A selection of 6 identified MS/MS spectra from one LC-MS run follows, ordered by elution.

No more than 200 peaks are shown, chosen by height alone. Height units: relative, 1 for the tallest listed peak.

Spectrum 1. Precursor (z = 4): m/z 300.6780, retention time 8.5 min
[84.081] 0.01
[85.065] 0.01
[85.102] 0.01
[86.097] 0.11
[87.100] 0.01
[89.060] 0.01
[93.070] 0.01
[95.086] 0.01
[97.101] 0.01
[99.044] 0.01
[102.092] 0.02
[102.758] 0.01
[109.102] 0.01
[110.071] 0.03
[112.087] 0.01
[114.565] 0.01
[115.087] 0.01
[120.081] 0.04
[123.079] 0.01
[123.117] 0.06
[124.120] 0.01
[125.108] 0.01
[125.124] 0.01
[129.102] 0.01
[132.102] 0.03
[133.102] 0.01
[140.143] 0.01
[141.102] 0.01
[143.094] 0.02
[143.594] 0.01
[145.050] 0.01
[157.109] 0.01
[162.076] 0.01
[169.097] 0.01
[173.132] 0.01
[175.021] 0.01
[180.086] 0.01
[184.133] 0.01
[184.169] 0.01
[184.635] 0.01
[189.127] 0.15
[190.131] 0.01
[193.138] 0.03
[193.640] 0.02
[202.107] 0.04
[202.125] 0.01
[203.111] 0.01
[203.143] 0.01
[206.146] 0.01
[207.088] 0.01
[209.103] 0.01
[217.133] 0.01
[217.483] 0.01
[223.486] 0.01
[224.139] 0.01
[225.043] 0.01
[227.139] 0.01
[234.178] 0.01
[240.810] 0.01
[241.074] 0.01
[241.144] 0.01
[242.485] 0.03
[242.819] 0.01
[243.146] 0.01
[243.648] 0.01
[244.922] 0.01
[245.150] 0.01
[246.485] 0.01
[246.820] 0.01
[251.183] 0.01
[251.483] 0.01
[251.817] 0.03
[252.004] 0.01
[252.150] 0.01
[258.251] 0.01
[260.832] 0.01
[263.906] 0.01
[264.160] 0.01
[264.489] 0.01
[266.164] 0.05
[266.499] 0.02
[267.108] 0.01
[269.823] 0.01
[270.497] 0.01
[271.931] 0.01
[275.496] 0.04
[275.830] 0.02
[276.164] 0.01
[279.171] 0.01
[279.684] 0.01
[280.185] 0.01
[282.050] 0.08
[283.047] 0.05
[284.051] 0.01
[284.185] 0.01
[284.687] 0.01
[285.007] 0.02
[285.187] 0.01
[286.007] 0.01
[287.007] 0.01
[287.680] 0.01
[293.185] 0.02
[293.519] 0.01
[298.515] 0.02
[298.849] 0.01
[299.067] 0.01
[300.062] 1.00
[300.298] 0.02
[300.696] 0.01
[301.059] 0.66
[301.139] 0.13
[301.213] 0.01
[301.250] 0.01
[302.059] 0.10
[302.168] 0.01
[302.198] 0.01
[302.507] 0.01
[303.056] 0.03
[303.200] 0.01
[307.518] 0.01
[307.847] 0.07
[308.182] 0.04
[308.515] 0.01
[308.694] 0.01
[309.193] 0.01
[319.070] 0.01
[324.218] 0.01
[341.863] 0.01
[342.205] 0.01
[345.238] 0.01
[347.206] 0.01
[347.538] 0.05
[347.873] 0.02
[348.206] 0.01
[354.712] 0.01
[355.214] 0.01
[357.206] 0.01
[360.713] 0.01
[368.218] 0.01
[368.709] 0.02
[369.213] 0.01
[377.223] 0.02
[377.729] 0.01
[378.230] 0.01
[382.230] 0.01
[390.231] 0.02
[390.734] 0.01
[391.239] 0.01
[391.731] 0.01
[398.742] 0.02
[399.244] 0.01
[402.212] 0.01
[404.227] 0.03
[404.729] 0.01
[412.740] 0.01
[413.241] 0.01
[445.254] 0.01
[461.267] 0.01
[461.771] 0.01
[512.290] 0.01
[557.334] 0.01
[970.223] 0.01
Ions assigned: 132.102 -> y1 +L; 279.171 -> y2 +F; 157.109 -> b2^2+ +RR; 308.694 -> b4^2+ +FR; 377.223 -> b5^2+ +H; 251.817 -> b5^3+; 412.740 -> b6^2+ +A; 275.496 -> b6^3+; 461.267 -> b7^2+ +P; 307.847 -> b7^3+; 368.218 -> b5-H2O^2+; 368.709 -> b5-NH3^2+; 404.227 -> b6-NH3^2+; 86.097 -> Imm-L/I; 110.071 -> Imm-H; 112.087 -> Imm-R-NH3; 120.081 -> Imm-F; 87.100 -> Imm-L/I 13C; 252.150 -> b5^3+ 13C; 275.830 -> b6^3+ 13C; 276.164 -> b6^3+ 13C2; 308.182 -> b7^3+ 13C; 308.515 -> b7^3+ 13C2; 309.193 -> b4^2+ 13C; 369.213 -> b5-NH3^2+ 13C; 377.729 -> b5^2+ 13C; 378.230 -> b5^2+ 13C2; 404.729 -> b6-NH3^2+ 13C; 413.241 -> b6^2+ 13C; 461.771 -> b7^2+ 13C
Ranked matches:
  RRFRHAPFL | very likely, 95%

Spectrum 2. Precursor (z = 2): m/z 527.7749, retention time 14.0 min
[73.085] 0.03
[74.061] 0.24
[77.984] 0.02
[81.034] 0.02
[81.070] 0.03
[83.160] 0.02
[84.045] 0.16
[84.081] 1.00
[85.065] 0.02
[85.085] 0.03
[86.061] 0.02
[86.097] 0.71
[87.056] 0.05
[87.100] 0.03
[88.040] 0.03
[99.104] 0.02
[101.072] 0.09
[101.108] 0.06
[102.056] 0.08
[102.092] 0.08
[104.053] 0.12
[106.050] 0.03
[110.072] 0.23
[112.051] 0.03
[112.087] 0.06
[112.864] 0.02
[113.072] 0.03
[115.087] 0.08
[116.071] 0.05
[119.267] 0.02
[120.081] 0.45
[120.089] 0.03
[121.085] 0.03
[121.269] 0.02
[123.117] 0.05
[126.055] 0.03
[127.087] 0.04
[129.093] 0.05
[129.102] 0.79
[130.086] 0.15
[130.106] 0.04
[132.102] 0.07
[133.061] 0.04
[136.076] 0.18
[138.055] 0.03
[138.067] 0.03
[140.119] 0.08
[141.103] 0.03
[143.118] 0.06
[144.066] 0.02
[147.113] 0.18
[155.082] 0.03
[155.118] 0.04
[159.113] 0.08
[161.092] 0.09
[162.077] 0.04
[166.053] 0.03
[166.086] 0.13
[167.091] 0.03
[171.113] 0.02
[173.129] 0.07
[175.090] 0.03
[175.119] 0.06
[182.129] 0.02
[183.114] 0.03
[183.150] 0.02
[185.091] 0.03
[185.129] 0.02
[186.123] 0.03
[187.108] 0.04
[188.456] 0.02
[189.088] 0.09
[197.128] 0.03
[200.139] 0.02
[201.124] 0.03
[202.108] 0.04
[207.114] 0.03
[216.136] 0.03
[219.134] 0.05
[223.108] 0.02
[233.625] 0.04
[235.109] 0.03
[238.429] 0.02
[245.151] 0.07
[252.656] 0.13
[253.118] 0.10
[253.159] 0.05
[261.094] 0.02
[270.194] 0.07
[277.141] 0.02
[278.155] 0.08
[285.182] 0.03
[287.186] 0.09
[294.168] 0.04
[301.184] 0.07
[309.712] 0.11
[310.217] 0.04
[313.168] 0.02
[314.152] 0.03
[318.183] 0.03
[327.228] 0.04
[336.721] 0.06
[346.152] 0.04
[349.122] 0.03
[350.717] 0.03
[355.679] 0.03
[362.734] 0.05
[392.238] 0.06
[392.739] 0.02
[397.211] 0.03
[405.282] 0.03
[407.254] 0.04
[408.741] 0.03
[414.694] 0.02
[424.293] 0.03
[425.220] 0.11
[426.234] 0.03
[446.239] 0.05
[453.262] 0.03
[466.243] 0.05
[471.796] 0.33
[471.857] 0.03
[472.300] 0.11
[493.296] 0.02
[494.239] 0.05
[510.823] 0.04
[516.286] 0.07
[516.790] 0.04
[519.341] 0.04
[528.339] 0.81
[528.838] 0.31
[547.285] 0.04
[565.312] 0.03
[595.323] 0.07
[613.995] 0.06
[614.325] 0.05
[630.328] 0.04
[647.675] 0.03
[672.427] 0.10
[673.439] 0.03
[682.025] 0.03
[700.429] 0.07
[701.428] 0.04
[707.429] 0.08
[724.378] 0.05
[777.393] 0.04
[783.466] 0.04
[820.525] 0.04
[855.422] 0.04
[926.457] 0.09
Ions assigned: 147.113 -> y1 +K; 278.155 -> y2 +M; 425.220 -> y3 +F; 595.323 -> y5 +GI; 724.378 -> y6 +E; 855.422 -> y7 +M; 926.457 -> y8 +A; 200.139 -> b2 +KA; 630.328 -> b6; 777.393 -> b7 +F; 129.102 -> y1-H2O; 130.086 -> y1-NH3; 182.129 -> b2-H2O; 183.114 -> b2-NH3; 313.168 -> b3-H2O; 314.152 -> b3-NH3; 101.108 -> a1; 318.183 -> GIF internal; 84.045 -> Imm-E-H2O; 84.081 -> Imm-K-NH3; 86.097 -> Imm-L/I; 102.056 -> Imm-E; 104.053 -> Imm-M; 120.081 -> Imm-F; 85.085 -> Imm-K-NH3 13C; 87.100 -> Imm-L/I 13C; 121.085 -> Imm-F 13C; 130.106 -> y1-H2O 13C
Ranked matches:
  KAMEGIFMK | near certain, 99%

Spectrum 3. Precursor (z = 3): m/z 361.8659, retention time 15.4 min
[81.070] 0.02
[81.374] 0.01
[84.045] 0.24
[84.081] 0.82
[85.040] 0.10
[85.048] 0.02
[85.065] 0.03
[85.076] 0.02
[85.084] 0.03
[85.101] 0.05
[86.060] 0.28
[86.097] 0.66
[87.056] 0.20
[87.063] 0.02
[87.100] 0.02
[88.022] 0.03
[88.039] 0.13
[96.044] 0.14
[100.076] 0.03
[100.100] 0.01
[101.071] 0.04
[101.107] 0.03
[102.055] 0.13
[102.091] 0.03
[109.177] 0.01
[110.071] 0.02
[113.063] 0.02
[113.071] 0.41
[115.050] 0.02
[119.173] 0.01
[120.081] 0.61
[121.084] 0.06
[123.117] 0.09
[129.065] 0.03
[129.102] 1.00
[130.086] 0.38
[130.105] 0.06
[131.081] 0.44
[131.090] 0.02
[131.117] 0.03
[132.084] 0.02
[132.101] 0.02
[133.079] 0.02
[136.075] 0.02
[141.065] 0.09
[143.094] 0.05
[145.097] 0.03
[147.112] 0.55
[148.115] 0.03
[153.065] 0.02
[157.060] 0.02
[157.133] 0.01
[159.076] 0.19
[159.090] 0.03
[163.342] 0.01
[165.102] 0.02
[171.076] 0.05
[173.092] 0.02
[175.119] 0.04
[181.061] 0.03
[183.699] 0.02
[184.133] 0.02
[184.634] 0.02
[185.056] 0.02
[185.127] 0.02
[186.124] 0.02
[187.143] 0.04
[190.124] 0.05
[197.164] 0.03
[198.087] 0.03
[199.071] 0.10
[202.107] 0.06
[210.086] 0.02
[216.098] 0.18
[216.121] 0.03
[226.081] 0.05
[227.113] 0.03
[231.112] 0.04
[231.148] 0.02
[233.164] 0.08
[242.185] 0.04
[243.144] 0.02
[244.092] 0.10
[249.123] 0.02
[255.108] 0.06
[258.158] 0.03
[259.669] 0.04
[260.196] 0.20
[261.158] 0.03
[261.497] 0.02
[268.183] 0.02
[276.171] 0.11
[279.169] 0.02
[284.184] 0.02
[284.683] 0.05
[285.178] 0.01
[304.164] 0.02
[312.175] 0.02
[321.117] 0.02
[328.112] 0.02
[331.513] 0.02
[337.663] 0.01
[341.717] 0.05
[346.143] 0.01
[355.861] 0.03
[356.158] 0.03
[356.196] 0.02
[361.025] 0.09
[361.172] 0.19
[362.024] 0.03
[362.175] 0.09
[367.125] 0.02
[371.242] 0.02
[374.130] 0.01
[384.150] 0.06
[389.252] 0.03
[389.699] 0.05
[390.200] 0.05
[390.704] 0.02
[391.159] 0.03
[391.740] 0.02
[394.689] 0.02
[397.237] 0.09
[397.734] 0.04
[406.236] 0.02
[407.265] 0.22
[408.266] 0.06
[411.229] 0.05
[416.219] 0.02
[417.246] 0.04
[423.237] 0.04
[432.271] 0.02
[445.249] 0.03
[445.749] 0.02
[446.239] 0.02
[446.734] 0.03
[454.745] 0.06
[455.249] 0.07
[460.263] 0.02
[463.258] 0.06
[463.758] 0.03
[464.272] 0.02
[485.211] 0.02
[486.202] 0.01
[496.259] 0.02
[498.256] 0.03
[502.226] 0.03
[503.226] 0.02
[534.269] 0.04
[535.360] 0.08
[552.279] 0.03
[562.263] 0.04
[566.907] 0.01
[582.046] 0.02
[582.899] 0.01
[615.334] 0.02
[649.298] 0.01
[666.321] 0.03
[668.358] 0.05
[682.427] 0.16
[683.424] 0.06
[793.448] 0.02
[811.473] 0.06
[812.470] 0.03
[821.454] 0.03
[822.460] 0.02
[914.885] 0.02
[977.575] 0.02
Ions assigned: 147.112 -> y1 +K; 260.196 -> y2 +L; 407.265 -> y3 +F; 535.360 -> y4 +K; 268.183 -> y4^2+; 682.427 -> y5 +F; 341.717 -> y5^2+; 811.473 -> y6 +E; 406.236 -> y6^2+; 463.258 -> y7^2+ +N; 159.076 -> b2 +GT; 129.102 -> y1-H2O; 130.086 -> y1-NH3; 242.185 -> y2-H2O; 389.252 -> y3-H2O; 259.669 -> y4-NH3^2+; 397.237 -> y6-H2O^2+; 454.745 -> y7-NH3^2+; 141.065 -> b2-H2O; 255.108 -> b3-H2O; 384.150 -> b4-H2O; 131.081 -> a2; 355.861 -> precursor-H2O^3+; 391.159 -> NEF internal; 423.237 -> FKF internal; 552.279 -> EFKF internal; 84.045 -> Imm-E-H2O; 84.081 -> Imm-K-NH3; 86.097 -> Imm-L/I; 87.056 -> Imm-N; 101.107 -> Imm-K; 102.055 -> Imm-E; 120.081 -> Imm-F; 85.048 -> Imm-E-H2O 13C; 87.100 -> Imm-L/I 13C; 121.084 -> Imm-F 13C; 130.105 -> y1-H2O 13C; 131.090 -> y1-NH3 13C; 132.084 -> a2 13C; 148.115 -> y1 13C; 356.196 -> precursor-H2O^3+ 13C; 397.734 -> y6-H2O^2+ 13C; 408.266 -> y3 13C; 455.249 -> y7-NH3^2+ 13C; 463.758 -> y7^2+ 13C; 812.470 -> y6 13C
Ranked matches:
  GTNEFKFLK | near certain, 99%

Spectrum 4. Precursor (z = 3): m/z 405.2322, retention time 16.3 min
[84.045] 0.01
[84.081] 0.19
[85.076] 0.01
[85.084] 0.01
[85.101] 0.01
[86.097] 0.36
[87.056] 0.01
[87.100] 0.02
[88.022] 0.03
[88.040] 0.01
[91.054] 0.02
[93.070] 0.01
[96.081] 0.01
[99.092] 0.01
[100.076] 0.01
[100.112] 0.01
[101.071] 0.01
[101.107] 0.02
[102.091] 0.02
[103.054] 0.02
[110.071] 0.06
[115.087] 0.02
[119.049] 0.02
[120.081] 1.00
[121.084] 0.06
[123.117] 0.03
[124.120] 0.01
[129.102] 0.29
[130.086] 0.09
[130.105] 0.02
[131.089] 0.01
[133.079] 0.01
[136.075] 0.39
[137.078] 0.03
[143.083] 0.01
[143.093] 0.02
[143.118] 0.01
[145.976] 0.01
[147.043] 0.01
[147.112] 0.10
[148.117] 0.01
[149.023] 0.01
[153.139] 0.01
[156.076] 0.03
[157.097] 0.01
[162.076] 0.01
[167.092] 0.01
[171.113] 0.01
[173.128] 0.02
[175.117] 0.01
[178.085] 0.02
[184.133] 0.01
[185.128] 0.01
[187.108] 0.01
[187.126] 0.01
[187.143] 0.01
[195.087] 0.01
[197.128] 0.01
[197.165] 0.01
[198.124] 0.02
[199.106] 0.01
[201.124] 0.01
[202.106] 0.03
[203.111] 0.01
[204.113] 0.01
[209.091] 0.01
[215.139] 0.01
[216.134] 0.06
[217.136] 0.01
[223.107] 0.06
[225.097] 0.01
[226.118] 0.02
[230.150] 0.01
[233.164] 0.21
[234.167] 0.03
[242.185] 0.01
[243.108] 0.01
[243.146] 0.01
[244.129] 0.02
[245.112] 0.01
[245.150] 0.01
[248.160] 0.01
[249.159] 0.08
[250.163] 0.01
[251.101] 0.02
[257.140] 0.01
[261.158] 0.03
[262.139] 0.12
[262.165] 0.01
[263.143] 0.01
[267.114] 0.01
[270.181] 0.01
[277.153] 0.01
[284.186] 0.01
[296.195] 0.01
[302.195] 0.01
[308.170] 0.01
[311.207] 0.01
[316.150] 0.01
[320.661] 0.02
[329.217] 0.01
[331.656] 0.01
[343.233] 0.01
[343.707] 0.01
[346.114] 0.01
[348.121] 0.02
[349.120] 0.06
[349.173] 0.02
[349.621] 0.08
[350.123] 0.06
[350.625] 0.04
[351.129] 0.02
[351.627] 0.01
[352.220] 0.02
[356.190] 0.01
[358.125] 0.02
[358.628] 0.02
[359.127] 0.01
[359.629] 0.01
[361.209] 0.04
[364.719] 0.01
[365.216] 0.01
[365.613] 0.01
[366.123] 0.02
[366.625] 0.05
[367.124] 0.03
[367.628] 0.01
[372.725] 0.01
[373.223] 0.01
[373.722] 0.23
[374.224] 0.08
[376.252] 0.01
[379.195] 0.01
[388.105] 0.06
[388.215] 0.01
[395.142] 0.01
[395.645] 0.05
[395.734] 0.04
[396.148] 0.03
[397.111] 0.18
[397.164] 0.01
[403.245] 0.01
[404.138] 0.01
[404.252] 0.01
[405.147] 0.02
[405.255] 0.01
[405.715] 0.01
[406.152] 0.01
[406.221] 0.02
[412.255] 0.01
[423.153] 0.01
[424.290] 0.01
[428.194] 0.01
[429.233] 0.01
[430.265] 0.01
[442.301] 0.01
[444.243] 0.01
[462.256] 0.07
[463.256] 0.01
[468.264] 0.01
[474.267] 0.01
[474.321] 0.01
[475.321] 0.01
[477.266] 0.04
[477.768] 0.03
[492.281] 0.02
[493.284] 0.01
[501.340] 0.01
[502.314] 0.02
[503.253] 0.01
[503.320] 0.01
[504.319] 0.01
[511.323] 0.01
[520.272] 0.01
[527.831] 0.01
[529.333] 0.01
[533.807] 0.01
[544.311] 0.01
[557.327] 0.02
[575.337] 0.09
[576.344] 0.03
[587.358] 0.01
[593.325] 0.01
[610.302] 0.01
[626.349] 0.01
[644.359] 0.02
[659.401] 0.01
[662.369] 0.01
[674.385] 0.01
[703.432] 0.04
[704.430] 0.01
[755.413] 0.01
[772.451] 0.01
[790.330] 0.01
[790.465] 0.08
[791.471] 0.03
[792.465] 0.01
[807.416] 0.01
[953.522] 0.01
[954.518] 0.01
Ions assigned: 147.112 -> y1 +K; 262.139 -> y2 +D; 361.209 -> y3 +V; 462.256 -> y4 +T; 575.337 -> y5 +L; 703.432 -> y6 +K; 352.220 -> y6^2+; 790.465 -> y7 +S; 395.734 -> y7^2+; 953.522 -> y8 +Y; 477.266 -> y8^2+; 533.807 -> y9^2+ +L; 261.158 -> b2 +FL; 129.102 -> y1-H2O; 130.086 -> y1-NH3; 244.129 -> y2-H2O; 245.112 -> y2-NH3; 444.243 -> y4-H2O; 557.327 -> y5-H2O; 343.707 -> y6-NH3^2+; 772.451 -> y7-H2O; 243.146 -> b2-H2O; 468.264 -> b8-NH3^2+; 233.164 -> a2; 173.128 -> TV-CO internal; 187.143 -> LT-CO internal; 197.128 -> LT-H2O internal; 198.124 -> SK-H2O internal; 201.124 -> TV internal; 215.139 -> LT internal; 216.134 -> SK internal; 223.107 -> YS-CO internal; 242.185 -> KL internal; 249.159 -> LY-CO internal; 251.101 -> YS internal; 277.153 -> LY internal; 311.207 -> SKL-H2O internal; 316.150 -> TVD internal; 329.217 -> SKL internal; 343.233 -> KLT internal; 379.195 -> YSK internal; 429.233 -> LTVD internal; 430.265 -> SKLT internal; 442.301 -> KLTV internal; 492.281 -> LYSK internal; 84.081 -> Imm-K-NH3; 86.097 -> Imm-L/I; 88.040 -> Imm-D; 101.107 -> Imm-K; 120.081 -> Imm-F; 136.075 -> Imm-Y; 85.084 -> Imm-K-NH3 13C; 87.100 -> Imm-L/I 13C; 121.084 -> Imm-F 13C; 130.105 -> y1-H2O 13C; 131.089 -> y1-NH3 13C; 137.078 -> Imm-Y 13C; 148.117 -> y1 13C; 217.136 -> SK internal 13C; 234.167 -> a2 13C; 250.163 -> LY-CO internal 13C; 263.143 -> y2 13C; 463.256 -> y4 13C; 477.768 -> y8^2+ 13C; 493.284 -> LYSK internal 13C; 576.344 -> y5 13C; 704.430 -> y6 13C; 791.471 -> y7 13C; 954.518 -> y8 13C
Ranked matches:
  FLYSKLTVDK | near certain, 99%

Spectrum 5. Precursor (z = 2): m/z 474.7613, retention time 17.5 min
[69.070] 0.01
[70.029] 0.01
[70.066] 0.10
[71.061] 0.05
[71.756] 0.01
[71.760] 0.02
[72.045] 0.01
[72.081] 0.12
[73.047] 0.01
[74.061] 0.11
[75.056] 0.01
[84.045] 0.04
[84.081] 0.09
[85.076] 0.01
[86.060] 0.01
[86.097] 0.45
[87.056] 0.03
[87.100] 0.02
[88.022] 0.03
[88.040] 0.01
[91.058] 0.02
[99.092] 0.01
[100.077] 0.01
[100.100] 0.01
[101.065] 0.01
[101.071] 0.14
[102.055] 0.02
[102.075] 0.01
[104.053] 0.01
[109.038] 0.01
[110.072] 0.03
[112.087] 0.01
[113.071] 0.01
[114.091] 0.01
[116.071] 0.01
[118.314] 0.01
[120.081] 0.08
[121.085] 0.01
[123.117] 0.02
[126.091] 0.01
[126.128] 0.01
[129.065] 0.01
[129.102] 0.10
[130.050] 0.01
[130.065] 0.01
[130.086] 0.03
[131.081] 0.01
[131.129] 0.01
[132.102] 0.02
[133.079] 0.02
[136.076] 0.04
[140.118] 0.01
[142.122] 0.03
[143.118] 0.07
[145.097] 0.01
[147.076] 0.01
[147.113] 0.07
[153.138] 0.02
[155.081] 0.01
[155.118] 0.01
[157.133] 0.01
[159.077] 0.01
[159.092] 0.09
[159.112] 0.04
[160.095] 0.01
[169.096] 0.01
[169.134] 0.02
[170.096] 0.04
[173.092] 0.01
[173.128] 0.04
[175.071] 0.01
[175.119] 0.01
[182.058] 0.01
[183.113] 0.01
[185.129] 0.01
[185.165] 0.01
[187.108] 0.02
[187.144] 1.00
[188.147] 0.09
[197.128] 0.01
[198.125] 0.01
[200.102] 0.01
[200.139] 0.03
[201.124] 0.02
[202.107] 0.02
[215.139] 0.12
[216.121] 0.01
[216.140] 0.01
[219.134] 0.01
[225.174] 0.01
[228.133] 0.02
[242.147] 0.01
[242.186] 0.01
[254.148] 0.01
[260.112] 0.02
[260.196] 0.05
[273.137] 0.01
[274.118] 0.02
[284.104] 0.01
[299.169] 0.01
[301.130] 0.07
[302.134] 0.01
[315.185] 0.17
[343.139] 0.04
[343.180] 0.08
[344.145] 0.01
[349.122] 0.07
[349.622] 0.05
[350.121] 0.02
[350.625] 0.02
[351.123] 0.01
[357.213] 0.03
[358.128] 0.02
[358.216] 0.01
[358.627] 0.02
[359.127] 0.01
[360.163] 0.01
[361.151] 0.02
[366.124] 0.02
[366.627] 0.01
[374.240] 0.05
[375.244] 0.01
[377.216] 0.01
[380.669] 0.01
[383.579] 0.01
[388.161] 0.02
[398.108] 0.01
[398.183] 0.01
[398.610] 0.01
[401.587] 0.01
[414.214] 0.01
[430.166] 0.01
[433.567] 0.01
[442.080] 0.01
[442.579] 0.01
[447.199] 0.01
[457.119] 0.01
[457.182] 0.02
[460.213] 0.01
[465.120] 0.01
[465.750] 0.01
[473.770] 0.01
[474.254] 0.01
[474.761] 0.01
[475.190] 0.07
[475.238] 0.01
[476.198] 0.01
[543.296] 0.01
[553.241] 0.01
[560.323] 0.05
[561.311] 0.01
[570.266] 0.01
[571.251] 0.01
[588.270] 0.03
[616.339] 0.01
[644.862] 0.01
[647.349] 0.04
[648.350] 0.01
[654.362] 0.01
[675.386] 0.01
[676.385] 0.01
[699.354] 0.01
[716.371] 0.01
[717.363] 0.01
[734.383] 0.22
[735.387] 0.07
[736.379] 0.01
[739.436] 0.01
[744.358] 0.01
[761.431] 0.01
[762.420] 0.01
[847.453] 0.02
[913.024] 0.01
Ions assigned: 147.113 -> y1 +K; 260.196 -> y2 +L; 374.240 -> y3 +N; 560.323 -> y4 +W; 647.349 -> y5 +S; 734.383 -> y6 +S; 215.139 -> b2 +TL; 129.102 -> y1-H2O; 130.086 -> y1-NH3; 242.186 -> y2-H2O; 357.213 -> y3-NH3; 543.296 -> y4-NH3; 716.371 -> y6-H2O; 717.363 -> y6-NH3; 197.128 -> b2-H2O; 74.061 -> a1; 187.144 -> a2; 474.761 -> precursor^2+; 147.076 -> SS-CO internal; 173.128 -> LS-CO internal; 175.071 -> SS internal; 183.113 -> LS-H2O internal; 200.139 -> NL-CO internal; 201.124 -> LS internal; 228.133 -> NL internal; 274.118 -> SW internal; 301.130 -> WN internal; 343.139 -> SSW-H2O internal; 361.151 -> SSW internal; 388.161 -> SWN internal; 414.214 -> WNL internal; 475.190 -> SSWN internal; 84.081 -> Imm-K-NH3; 86.097 -> Imm-L/I; 87.056 -> Imm-N; 159.092 -> Imm-W; 87.100 -> Imm-L/I 13C; 160.095 -> Imm-W 13C; 188.147 -> a2 13C; 216.140 -> b2 13C; 302.134 -> WN internal 13C; 344.145 -> SSW-H2O internal 13C; 358.216 -> y3-NH3 13C; 375.244 -> y3 13C; 476.198 -> SSWN internal 13C; 648.350 -> y5 13C; 735.387 -> y6 13C
Ranked matches:
  TLSSWNLK | near certain, 99%

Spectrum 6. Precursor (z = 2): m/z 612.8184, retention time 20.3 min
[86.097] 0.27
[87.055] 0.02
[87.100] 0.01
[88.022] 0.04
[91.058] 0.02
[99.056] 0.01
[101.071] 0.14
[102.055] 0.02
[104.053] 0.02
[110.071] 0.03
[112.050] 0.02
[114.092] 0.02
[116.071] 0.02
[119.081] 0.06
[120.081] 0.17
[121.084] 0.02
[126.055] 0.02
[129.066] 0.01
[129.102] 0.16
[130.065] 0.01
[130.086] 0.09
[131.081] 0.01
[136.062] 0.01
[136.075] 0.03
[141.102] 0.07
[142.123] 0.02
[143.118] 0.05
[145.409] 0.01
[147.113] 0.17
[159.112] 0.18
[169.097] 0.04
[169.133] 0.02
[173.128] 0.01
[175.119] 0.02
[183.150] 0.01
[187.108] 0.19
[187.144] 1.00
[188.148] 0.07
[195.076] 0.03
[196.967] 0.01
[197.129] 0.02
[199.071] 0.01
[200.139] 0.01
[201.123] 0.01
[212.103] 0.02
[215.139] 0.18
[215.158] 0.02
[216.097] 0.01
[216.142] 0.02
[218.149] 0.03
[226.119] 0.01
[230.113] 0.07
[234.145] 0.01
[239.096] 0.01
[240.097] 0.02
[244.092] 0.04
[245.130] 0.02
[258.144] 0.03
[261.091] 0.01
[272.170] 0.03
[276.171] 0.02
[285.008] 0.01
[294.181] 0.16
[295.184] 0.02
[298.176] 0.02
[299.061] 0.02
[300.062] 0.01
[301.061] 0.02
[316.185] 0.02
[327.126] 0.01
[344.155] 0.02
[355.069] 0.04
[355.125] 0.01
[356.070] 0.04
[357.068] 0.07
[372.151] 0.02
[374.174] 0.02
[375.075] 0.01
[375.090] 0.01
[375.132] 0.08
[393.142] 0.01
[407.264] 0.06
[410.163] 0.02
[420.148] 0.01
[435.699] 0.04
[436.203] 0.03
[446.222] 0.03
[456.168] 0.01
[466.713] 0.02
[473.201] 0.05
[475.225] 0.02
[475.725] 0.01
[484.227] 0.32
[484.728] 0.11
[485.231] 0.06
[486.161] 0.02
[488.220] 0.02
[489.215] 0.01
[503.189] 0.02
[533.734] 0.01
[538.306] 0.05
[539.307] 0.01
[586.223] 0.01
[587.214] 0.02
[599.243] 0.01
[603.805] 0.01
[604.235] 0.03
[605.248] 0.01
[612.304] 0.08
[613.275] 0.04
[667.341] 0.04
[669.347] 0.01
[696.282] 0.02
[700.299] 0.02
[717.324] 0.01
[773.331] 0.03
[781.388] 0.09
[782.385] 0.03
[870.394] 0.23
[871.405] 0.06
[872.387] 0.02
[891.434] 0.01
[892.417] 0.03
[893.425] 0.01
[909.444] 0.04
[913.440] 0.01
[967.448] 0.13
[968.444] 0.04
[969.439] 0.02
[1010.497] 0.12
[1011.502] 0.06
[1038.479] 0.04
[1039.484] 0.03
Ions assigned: 147.113 -> y1 +K; 294.181 -> y2 +F; 407.264 -> y3 +I; 538.306 -> y4 +M; 667.341 -> y5 +E; 781.388 -> y6 +N; 909.444 -> y7 +Q; 1010.497 -> y8 +T; 215.139 -> b2 +TL; 316.185 -> b3 +T; 129.102 -> y1-H2O; 130.086 -> y1-NH3; 276.171 -> y2-H2O; 891.434 -> y7-H2O; 892.417 -> y7-NH3; 446.222 -> y7-H2O^2+; 197.129 -> b2-H2O; 298.176 -> b3-H2O; 913.440 -> b8-H2O; 187.144 -> a2; 603.805 -> precursor-H2O^2+; 212.103 -> TQ-H2O internal; 216.097 -> NE-CO internal; 230.113 -> TQ internal; 244.092 -> NE internal; 245.130 -> MI internal; 261.091 -> EM internal; 344.155 -> TQN internal; 372.151 -> QNE internal; 374.174 -> EMI internal; 375.132 -> NEM internal; 473.201 -> TQNE internal; 488.220 -> NEMI internal; 503.189 -> QNEM internal; 86.097 -> Imm-L/I; 87.055 -> Imm-N; 101.071 -> Imm-Q; 102.055 -> Imm-E; 104.053 -> Imm-M; 120.081 -> Imm-F; 87.100 -> Imm-L/I 13C; 121.084 -> Imm-F 13C; 188.148 -> a2 13C; 216.142 -> b2 13C; 295.184 -> y2 13C; 539.307 -> y4 13C; 782.385 -> y6 13C; 893.425 -> y7-NH3 13C; 1011.502 -> y8 13C
Ranked matches:
  TLTQNEMIFK | near certain, 99%

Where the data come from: Source species: Homo sapiens. Tissue pulverised and lysed; HLA class I complexes immunopurified with W6/32 antibody on Protein G; peptides eluted in 10% acetic acid; offline RP-HPLC into 11 pooled fractions; nano LC-MS/MS on Q Exactive, label-free. Recorded for this sample: material: kidney tumour tissue; clinical group: renal cell carcinoma; extract: HLA class I immunopeptides (W6/32 immunoprecipitation); fraction: 3. Keep in mind that nobody digested this sample with a protease before measuring it. The experiment used Q Exactive HF as its mass spectrometer.